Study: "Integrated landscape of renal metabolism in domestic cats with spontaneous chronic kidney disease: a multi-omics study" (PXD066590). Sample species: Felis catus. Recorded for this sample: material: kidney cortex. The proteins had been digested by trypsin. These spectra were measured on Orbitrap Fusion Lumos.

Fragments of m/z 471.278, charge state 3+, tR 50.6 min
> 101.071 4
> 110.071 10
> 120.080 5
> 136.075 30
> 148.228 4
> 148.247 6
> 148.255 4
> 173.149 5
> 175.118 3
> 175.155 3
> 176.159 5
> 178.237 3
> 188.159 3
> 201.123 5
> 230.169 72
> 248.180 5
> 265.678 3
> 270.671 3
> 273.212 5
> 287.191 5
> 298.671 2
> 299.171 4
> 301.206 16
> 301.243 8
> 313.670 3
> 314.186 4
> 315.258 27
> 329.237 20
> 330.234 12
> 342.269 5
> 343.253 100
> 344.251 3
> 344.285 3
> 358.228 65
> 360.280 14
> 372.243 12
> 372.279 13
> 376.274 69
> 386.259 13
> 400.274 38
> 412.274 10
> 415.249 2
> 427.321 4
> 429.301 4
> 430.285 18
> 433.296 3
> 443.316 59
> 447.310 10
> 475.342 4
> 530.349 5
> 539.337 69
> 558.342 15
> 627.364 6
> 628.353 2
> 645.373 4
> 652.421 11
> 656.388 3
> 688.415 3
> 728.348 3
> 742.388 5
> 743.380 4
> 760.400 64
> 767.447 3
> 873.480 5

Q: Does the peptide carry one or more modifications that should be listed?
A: Yes - a TMT 6/10/11-plex tag on the N-terminus and a TMT 6/10/11-plex tag on K8.

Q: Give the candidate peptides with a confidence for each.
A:
1. (tmt)-VTQSDLYK(tmt) (99%)

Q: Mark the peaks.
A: {"101.071": "imm Q", "136.075": "imm Y", "230.169": "whole tag", "301.243": "a1", "329.237": "b1", "376.274": "y1", "412.274": "b2-H2O", "430.285": "b2", "530.349": "a3", "539.337": "y2", "558.342": "b3", "627.364": "b4-H2O", "628.353": "b4-NH3", "645.373": "b4", "652.421": "y3", "742.388": "b5-H2O", "743.380": "b5-NH3", "760.400": "b5", "767.447": "y4", "873.480": "b6"}

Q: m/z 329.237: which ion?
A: The ion at m/z 329.237 is b1, corresponding to the first residue (V), charge 1+.

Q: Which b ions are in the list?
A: b1, b2, b3, b4, b5 and b6.